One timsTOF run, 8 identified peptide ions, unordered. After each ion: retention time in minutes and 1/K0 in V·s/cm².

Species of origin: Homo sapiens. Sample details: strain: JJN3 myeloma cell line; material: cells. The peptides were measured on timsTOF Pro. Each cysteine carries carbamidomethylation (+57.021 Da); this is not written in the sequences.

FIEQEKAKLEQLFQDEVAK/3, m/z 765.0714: 92.8 min, 1/K0 0.945
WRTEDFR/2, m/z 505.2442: 41.6 min, 1/K0 0.836
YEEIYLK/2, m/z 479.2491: 54.7 min, 1/K0 0.828
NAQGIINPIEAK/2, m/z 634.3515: 59.9 min, 1/K0 0.903
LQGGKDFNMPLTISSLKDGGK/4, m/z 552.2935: 77.4 min, 1/K0 0.848
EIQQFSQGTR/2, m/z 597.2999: 38.8 min, 1/K0 0.863
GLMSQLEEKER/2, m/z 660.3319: 52.5 min, 1/K0 0.972
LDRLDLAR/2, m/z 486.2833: 43.8 min, 1/K0 0.833